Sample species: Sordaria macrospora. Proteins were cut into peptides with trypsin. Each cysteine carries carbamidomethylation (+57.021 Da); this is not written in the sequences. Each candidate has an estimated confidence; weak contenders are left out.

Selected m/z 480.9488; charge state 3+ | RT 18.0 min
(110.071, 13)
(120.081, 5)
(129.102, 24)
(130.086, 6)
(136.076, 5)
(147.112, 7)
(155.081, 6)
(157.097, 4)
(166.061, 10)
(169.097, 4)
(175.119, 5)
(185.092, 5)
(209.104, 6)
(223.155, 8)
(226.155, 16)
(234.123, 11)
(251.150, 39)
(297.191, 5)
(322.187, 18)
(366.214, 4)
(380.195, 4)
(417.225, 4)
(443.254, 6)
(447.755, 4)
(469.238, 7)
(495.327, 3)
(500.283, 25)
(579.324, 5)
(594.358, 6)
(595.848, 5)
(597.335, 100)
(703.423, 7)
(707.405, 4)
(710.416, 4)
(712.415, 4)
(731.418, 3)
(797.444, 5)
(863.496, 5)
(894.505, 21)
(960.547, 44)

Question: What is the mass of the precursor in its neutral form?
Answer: (m/z − 1.00728) × 3 = 1439.825 Da.

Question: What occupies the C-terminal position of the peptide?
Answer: Lysine, i.e. K.

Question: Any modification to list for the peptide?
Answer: None to report.

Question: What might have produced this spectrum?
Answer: LHAPKPSLPPANAK [high]

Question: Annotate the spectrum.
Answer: imm H = 110.071, y1-H2O = 129.102, y1-NH3 = 130.086, y1 = 147.112, internal-PS-CO = 157.097, internal-AP = 169.097, internal-PS = 185.092, internal-HA = 209.104, a2 = 223.155, internal-PK = 226.155, b2 = 251.150, internal-APK = 297.191, b3 = 322.187, b7++ = 366.214, internal-PPAN = 380.195, y13+++ = 443.254, y9++ = 447.755, y5 = 500.283, y12++ = 595.848, y6 = 597.335, a7 = 703.423, y7 = 710.416, b7 = 731.418, y8 = 797.444, y9 = 894.505